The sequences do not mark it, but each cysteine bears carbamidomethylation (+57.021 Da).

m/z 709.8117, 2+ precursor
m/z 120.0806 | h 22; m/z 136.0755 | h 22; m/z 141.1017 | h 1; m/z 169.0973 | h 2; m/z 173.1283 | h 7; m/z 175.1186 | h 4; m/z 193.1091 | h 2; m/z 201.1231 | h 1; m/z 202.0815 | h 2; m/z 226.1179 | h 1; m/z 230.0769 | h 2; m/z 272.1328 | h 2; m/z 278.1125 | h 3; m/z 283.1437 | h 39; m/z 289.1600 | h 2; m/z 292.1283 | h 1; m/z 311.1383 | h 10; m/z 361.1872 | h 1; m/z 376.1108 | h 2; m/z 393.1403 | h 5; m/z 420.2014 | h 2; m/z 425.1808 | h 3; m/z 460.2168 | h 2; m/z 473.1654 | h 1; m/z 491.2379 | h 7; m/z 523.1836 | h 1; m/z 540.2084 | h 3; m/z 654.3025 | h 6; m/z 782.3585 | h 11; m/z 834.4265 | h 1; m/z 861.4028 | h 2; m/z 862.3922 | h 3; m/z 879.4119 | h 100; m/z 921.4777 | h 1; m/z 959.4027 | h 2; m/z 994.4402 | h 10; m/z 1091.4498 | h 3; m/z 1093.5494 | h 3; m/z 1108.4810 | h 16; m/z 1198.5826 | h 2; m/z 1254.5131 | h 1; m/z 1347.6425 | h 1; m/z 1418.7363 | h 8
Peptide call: FYNDPAGYAMNR (99%)
Formula: C63H87N17O19S
Cleavages seen: 9 of 11
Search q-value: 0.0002
Precursor neutral mass: 1417.609 Da
Peak annotations: immonium F at 120.0806, immonium Y at 136.0755, internal PA-CO at 141.1017, internal PA at 169.0973, y1 at 175.1186, internal ND-CO at 202.0815, internal PAG at 226.1179, internal ND at 230.0769, y2-NH3 at 272.1328, internal YN at 278.1125, a2 at 283.1437, y2 at 289.1600, internal AGY at 292.1283, b2 at 311.1383, internal YND at 393.1403, y3 at 420.2014, b3 at 425.1808, internal PAGYA at 460.2168, y4 at 491.2379, b4-NH3 at 523.1836, b4 at 540.2084, y5 at 654.3025, y7 at 782.3585, y8-NH3 at 862.3922, y8 at 879.4119, y9 at 994.4402, y10-NH3 at 1091.4498, y10 at 1108.4810, y11-NH3 at 1254.5131

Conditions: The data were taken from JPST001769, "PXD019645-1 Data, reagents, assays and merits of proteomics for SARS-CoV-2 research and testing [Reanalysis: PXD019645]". Protein digestion was performed with trypsin. Instrument: Orbitrap Fusion Lumos.